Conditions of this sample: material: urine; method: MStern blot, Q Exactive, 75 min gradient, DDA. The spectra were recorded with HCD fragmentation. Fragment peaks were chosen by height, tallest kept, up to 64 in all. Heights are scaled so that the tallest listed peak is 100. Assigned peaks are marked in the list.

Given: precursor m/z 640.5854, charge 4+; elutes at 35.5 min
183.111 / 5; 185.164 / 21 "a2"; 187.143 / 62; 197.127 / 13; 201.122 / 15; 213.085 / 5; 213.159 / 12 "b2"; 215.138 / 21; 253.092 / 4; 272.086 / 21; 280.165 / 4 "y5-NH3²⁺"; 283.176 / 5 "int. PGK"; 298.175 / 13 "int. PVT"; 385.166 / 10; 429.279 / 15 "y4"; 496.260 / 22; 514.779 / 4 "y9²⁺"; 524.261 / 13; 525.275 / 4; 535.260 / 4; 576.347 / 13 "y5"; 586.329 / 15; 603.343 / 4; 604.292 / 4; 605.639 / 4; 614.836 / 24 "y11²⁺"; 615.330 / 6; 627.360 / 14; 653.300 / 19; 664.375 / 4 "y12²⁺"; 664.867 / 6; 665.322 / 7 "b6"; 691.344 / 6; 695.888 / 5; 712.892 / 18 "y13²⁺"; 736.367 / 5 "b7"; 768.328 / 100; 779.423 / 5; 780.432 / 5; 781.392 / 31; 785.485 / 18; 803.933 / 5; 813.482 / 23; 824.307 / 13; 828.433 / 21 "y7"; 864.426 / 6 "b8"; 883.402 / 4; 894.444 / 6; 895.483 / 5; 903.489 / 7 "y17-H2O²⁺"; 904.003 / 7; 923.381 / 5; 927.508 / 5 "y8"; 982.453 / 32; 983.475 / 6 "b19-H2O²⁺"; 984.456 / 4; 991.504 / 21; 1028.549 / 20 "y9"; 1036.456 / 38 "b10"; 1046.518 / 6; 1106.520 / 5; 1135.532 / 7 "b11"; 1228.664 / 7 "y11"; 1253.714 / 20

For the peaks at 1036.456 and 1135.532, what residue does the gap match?
A residue mass of 99.068, that of valine (V), matches the observed gap of 99.076.

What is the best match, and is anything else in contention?
VLEAHDAQGDVPVTVTVHDFPGKK
Confidence in the match: almost certain, 99%